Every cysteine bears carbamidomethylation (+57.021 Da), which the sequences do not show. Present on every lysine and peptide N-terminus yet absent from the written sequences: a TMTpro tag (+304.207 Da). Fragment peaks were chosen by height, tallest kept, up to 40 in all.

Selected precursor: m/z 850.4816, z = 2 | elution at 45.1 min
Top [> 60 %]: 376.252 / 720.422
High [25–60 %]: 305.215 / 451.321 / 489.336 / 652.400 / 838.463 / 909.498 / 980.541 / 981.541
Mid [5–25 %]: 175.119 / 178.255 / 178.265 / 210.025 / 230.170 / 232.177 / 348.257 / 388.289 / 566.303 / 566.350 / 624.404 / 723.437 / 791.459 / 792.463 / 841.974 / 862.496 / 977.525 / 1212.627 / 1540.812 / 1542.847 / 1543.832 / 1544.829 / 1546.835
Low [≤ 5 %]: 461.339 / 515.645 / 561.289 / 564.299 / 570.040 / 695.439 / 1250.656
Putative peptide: ALYADAAPGDK
Match probability: 0.99
Not ruled out: n/a
PTMs: only the fixed ones | Elemental formula: C64[13C]14H124N14[15N]4O23 | Precursor error: +2.9 ppm | Matched intensity: 78% | Cleavages seen: 9 of 10 | Organism: Mus musculus | Measured neutral mass: 1698.949 Da | Order not shown by the fragments: P8-G9
Matched peaks: 451.321 y1 | 566.350 y2 | 720.422 y4 | 791.459 y5 | 862.496 y6 | 977.525 y7 | 376.252 b1 | 489.336 b2 | 652.400 b3 | 723.437 b4 | 838.463 b5 | 909.498 b6 | 980.541 b7 | 348.257 a1 | 461.339 a2 | 624.404 a3 | 695.439 a4 | 841.974 parent-NH3++ | 305.215 cleaved tag | 792.463 y5 isotope | 981.541 b7 isotope

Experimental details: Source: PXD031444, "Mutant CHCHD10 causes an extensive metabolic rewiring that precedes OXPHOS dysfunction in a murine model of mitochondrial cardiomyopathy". Taxon: Mus musculus. Recorded for this sample: material: heart. The proteins were cleaved with trypsin. Mass spectrometer: Orbitrap Fusion Lumos. Fragmentation method: HCD.